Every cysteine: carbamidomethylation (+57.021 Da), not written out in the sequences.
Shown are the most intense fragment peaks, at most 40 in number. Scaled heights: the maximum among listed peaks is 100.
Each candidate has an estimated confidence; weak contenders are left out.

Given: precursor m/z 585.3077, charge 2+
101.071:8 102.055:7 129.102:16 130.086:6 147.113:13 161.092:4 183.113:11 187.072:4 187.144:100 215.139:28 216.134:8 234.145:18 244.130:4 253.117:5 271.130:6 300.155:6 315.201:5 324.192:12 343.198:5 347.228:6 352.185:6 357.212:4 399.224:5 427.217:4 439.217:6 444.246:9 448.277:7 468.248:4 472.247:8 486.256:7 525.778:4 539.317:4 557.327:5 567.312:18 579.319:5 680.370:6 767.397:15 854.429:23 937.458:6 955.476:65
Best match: TLTSSTMTSIK, 95%
Mods: none
Chemical formula: C48H88N12O19S
Calculated monoisotopic mass: 1168.6009 Da
Precursor error: -0.1 ppm
Organism: Saccharomyces cerevisiae
Measured neutral mass: 1168.601 Da
Order taken from the database: T1-L2, S9-I10
Labelled peaks: 129.10: y1-18, 130.09: y1-17, 147.11: y1, 187.14: a2, 215.14: b2, 347.23: y3, 448.28: y4, 472.25: b5-18, 525.78: y10-18^2+, 579.32: y5, 680.37: y6, 767.40: y7, 854.43: y8, 937.46: y9-18, 955.48: y9

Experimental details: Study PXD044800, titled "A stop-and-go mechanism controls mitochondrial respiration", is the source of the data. The sample was obtained from Saccharomyces cerevisiae. The sample: material: mitochondria. Protease for the digest: trypsin. Tandem mass spectra were obtained on Orbitrap Exploris 480.